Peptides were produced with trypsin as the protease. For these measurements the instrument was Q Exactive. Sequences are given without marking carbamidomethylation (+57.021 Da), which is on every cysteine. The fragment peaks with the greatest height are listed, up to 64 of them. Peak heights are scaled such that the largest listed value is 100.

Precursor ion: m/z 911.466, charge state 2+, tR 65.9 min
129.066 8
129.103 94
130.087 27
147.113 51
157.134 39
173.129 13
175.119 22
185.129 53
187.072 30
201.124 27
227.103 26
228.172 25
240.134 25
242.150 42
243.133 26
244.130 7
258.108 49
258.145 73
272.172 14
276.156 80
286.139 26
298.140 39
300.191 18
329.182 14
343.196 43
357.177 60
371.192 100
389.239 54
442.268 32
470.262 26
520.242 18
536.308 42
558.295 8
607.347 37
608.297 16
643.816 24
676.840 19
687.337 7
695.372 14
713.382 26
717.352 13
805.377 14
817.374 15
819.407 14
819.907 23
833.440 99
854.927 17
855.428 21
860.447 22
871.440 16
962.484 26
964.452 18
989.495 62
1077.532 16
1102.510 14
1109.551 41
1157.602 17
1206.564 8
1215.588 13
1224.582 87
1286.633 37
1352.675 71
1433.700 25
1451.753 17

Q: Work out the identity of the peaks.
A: y(1) 147.113, y(2) 276.156, y(3) 389.239, y(4) 536.308, y(5) 607.347, y(7) 833.440, y(8) 962.484, y(9) 1109.551, y(10) 1224.582, y(11) 1352.675, y(11)++ 676.840, y(12) 1451.753, y(14)++ 819.407, y(15)++ 854.927, b(2) 185.129, b(3) 242.150, b(4) 371.192, b(5) 470.262, b(7) 713.382, b(8) 860.447, b(9) 989.495, b(11) 1215.588, b(11)++ 608.297, b(12) 1286.633, b(12)++ 643.816, b(13) 1433.700, b(13)++ 717.352, y(1)-H2O 129.103, y(1)-NH3 130.087, y(2)-H2O 258.145, y(10)-H2O 1206.564, b(7)-H2O 695.372, a(2) 157.134, a(4) 343.196, a(5) 442.268, internal AG 129.066, internal GE 187.072, internal EP 227.103, internal VK 228.172, internal IE 243.133, internal KD 244.130, internal AGE 258.108, internal GEV 286.139, internal PEA 298.140, internal AGEV 357.177, internal KDFE 520.242, internal PEAFI 558.295, internal PEAFIE 687.337, y(14)++ 13C 819.907, y(15)++ 13C 855.428

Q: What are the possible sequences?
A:
1. IAGEVKDFEPEAFIEK, high

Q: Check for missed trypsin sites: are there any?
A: 1 found, after K6.

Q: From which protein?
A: 3-oxoacyl-[acyl-carrier-protein] synthase 2 (fabF, Q1D343), residues 50 to 65.

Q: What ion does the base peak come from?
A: At m/z 371.192 the ion is b(4), which denotes the first 4 residues (IAGE), charge 1+.

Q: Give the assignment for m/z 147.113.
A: Ion: y(1). m/z: 147.113. Corresponds to the last residue (K), charge 1+.